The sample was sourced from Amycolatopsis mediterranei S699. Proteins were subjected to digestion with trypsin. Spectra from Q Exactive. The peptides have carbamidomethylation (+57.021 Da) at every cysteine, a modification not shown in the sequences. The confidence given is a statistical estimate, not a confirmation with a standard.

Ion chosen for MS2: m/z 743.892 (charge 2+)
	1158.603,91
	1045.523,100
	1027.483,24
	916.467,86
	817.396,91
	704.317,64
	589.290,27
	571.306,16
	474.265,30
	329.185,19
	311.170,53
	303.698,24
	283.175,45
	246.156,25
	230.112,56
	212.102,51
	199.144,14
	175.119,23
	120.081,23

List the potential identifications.
GATVLEVIDDVEAR
P(correct): 0.99

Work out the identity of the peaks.
y1	175.119
b3-18	212.102
b3	230.112
y2	246.156
b4-18	311.170
b4	329.185
y4	474.265
b6	571.306
y5	589.290
y6	704.317
y7	817.396
y8	916.467
y9	1045.523
y10	1158.603

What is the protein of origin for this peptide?
ThiS/MoaD family protein (RAM_39625, A0A9R0P4U8), residues 25 to 38.